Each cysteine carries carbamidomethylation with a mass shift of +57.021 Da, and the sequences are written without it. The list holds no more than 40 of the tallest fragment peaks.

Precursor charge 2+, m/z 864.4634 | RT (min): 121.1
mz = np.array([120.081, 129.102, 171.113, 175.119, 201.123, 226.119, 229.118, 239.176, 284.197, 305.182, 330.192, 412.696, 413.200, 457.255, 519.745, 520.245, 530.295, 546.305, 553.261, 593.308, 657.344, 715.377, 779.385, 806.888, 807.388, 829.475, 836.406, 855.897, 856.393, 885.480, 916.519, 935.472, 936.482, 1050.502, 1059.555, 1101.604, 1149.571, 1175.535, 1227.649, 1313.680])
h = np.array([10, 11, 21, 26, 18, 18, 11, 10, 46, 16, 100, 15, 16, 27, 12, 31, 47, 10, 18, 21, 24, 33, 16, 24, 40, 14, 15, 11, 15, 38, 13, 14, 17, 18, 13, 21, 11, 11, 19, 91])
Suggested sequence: VALMPDGGASALVAAATGR (90%)
Mods: none | Formula: C73H126N22O24S | Share of listed intensity explained: 30% | Cleavages seen: 7 of 18 | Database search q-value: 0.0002 | Protein: Probable enoyl-CoA hydratase EchA11 (Enoyl hydrase) (Unsaturated acyl-CoA hydratase) (Crotonase) (echA11, O06541) | Residues: 145-163 | Taxon: Mycobacterium tuberculosis
Fragment ions:
* 171.113 = b2
* 175.119 = y1
* 284.197 = b3
* 457.255 = y5-H2O
* 546.305 = y6
* 657.344 = y15++
* 916.519 = y10
* 1101.604 = y13
* 1313.680 = y15
Likely co-fragmented peptide: HLQDVWGVDVSGAGGNIGIGGAPQTGK, charge 3, m/z 864.11; its peaks: y3 305.182, y5 530.295, b5 593.308, y8 715.377, b6 779.385, b7 836.406, y10 885.480, b8 935.472, b9 1050.502, b10 1149.571

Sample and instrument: Sample origin: Mycobacterium tuberculosis H37Rv. The digestion used trypsin. Instrument for these spectra: Orbitrap Eclipse.